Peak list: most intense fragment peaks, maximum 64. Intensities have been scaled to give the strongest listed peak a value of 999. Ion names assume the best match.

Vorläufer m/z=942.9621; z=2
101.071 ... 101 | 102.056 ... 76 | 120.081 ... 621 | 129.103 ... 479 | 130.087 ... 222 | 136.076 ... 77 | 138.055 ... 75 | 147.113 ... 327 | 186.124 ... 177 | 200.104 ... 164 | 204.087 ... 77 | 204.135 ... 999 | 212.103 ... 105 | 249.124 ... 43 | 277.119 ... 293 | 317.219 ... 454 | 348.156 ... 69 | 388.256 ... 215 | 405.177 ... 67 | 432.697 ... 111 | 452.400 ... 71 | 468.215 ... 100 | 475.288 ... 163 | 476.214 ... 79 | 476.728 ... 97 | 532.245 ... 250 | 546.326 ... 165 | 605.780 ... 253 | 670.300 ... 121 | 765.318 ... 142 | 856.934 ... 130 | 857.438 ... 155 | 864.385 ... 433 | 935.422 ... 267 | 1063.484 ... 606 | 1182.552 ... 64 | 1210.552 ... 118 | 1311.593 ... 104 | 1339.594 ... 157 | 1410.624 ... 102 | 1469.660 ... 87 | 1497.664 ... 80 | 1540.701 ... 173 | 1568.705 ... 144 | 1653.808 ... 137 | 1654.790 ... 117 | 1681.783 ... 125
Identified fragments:
- y1, 147.113
- y2, 204.135
- y3, 317.219
- y4, 388.256
- y5, 475.288
- y6, 546.326
- y16^2, 856.934
- b6, 765.318
- b7, 864.385
- b8, 935.422
- b8^2, 468.215
- b9, 1063.484
- b9^2, 532.245
- b10, 1210.552
- b10^2, 605.780
- b11, 1339.594
- b11^2, 670.300
- b12, 1410.624
- b13, 1497.664
- b14, 1568.705
- b15, 1681.783
- y1-H2O, 129.103
- y1-NH3, 130.087
- y2-H2O, 186.124
- a10, 1182.552
- a11, 1311.593
- a13, 1469.660
- a14, 1540.701
- int AQ, 200.104
- int FE-CO, 249.124
- int FE, 277.119
- int FEA, 348.156
- int QFE, 405.177
- int AQFE, 476.214
- imm. Q, 101.071
- imm. E, 102.056
- imm. F, 120.081
- imm. Y, 136.076
- y16^2 isotope, 857.438
Sequence: D(+57.02)SGREYVAQFEASALGK (0.70); (+57.02)-DSGREYVAQFEASALGK (0.10); DSGRE(+57.02)YVAQFEASALGK (0.05)
Localization is not certain.
Source protein: Apolipoprotein A-I (APOA1, A0A9L0RR06); Protein's organism: Equus caballus

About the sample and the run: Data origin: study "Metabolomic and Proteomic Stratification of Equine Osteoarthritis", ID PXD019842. The sample under study is from Equus caballus. The sample: material: synovial fluid; extract: ProteoMiner depleted. Digested with trypsin. Spectra from Q Exactive.